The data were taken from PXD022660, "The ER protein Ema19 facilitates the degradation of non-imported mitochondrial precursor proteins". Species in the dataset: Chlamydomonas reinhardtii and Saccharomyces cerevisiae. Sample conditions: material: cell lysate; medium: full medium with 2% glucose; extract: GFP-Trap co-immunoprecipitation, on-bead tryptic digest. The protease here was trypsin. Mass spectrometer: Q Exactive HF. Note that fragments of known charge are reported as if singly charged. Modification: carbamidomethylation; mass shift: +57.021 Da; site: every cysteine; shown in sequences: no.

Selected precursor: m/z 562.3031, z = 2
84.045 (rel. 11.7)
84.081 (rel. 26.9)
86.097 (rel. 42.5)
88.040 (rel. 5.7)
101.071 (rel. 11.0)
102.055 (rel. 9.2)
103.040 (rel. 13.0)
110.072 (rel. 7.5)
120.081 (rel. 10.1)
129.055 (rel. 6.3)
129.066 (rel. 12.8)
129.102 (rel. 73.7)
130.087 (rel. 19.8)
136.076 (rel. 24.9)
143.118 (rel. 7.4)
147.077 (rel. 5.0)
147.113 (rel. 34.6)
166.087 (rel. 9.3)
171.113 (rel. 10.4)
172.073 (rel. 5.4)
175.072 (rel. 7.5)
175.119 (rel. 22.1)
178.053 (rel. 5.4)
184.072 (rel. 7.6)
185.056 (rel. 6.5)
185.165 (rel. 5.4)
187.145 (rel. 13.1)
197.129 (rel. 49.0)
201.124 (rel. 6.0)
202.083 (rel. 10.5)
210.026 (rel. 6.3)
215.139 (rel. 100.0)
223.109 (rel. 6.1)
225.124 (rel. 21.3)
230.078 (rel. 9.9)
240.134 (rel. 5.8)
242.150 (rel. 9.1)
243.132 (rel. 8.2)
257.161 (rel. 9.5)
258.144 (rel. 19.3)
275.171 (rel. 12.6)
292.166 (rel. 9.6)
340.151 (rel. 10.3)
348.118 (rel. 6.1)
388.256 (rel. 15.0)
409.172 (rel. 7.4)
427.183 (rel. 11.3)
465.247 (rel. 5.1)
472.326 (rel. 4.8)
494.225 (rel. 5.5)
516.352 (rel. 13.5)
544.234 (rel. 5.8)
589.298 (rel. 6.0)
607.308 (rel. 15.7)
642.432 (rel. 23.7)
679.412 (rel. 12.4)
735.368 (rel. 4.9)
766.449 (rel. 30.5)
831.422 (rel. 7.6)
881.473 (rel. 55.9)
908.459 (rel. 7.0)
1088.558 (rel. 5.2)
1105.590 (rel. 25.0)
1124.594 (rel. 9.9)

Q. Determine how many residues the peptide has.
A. Peptide length = 9 residues.

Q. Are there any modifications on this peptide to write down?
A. No, there is none to report.

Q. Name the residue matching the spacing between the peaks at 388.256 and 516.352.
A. For a gap of 128.096, the match is lysine (K), with residue mass 128.095.

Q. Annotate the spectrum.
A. 147.113 (y1+ +K); 275.171 (y2+ +Q); 388.256 (y3+ +I); 516.352 (y4+ +K); 679.412 (y5+ +Y); 766.449 (y6+ +S); 881.473 (y7+ +D); 243.132 (b2+ +EI); 129.102 (y1-H2O+); 130.087 (y1-NH3+); 257.161 (y2-H2O+); 258.144 (y2-NH3+); 225.124 (b2-H2O+); 340.151 (b3-H2O+); 427.183 (b4-H2O+); 831.422 (b7-H2O+); 102.055 (a1+); 215.139 (a2+); 242.150 (internal-IQ); 292.166 (internal-YK); 494.225 (internal-DSYK); 84.045 (immonium E-H2O); 84.081 (immonium K-NH3); 86.097 (immonium L/I); 88.040 (immonium D); 101.071 (immonium Q); 136.076 (immonium Y)

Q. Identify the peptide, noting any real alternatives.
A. EIDSYKIQK (very high)

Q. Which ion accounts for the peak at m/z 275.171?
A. At m/z 275.171 the ion is y2+, which denotes the last 2 residues (QK), charge 1+.

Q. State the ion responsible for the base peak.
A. m/z 215.139 is assigned as a2+, that is, the first 2 residues (EI), charge 1+, minus CO.

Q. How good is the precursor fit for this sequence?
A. Since the calculated m/z is 562.3033, the error works out to -0.4 ppm.

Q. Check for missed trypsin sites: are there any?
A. 1 skipped, after K6.